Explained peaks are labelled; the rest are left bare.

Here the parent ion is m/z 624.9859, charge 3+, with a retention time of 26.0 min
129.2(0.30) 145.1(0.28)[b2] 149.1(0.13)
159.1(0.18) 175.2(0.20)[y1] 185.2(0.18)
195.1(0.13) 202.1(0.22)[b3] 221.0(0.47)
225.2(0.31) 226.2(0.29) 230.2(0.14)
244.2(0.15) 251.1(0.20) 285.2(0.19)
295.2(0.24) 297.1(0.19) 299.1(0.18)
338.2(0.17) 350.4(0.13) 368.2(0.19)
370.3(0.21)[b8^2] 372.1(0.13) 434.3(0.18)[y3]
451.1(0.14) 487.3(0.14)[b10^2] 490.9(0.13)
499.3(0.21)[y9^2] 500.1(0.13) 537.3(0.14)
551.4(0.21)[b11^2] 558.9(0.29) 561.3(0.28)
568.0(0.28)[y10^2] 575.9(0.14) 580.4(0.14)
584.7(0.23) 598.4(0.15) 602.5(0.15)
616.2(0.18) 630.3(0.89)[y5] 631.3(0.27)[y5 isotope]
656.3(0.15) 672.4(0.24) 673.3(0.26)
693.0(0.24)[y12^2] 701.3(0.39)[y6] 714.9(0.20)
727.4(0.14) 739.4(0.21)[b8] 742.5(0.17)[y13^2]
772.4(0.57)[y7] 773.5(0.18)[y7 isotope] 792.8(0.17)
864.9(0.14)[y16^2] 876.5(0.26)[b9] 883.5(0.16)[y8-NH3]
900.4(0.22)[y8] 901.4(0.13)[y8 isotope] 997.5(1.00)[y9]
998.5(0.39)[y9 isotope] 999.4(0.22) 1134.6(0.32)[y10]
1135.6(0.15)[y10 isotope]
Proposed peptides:
#1 SGGSTVHIHPQAAPVVC(+57.02)R - 99%
Mods: carbamidomethylation on C17
Molecular formula: C79H129N27O24S
Monoisotopic mass: 1871.9424 Da
Backbone bonds with an ion: 12 of 17
Protein: E3 ubiquitin-protein ligase HUWE1 (HUWE1, Q7Z6Z7)
Position in protein: 3317-3334
Neutral mass: 1871.936 Da
Cleavage: one end was not made by the enzyme

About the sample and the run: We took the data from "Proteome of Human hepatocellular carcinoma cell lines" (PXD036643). The biological material was derived from Homo sapiens. Proteolysis: trypsin. Instrument = Q Exactive HF; fragmentation = HCD. Fragment masses are of low resolution, good to about 0.5 m/z.